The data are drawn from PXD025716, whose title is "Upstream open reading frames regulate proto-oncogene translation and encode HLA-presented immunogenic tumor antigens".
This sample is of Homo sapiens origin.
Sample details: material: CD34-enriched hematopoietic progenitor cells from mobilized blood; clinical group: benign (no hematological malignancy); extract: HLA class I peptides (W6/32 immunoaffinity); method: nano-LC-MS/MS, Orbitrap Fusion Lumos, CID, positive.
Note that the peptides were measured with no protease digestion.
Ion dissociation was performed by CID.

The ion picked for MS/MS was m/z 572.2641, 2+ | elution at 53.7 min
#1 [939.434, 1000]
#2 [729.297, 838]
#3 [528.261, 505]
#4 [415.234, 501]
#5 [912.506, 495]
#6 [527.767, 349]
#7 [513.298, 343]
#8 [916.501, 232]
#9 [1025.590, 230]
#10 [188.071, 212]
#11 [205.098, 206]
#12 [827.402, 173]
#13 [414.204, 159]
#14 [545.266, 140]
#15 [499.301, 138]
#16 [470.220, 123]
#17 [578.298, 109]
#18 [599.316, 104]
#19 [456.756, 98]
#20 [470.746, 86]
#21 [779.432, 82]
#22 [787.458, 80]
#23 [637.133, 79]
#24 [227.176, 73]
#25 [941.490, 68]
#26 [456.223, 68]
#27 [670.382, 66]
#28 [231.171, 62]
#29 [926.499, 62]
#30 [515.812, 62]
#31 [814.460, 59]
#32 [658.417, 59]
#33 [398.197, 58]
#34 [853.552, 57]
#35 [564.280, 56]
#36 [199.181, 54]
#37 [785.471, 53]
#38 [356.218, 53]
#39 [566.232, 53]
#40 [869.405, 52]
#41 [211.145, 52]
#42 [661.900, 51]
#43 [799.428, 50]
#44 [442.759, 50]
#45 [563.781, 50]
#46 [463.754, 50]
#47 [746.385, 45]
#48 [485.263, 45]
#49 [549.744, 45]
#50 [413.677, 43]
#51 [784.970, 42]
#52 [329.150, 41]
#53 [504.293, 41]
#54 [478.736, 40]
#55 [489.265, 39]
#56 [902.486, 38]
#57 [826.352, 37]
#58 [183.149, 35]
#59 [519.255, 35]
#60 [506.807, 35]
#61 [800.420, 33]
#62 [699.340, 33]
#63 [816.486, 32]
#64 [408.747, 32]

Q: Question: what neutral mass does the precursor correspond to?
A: Multiplying (m/z − 1.00728) by 2 gives a neutral mass of 1142.514 Da.

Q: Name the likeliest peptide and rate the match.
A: DQHGQYPIW (confidence 99%)

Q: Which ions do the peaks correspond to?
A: {"939.434": "b8", "729.297": "b6", "415.234": "y3", "205.098": "y1", "470.220": "b8(2+)", "578.298": "y4", "566.232": "b5", "413.677": "b7(2+)", "826.352": "b7"}
Apparently also in the isolation window: ILEEGKEILV, charge 2, m/z 571.84; its peaks: b2 227.176, y2 231.171, b3 356.218, b4 485.263, y6 658.417, b6 670.382, y7 787.458, b8 912.506, y8 916.501, b9 1025.590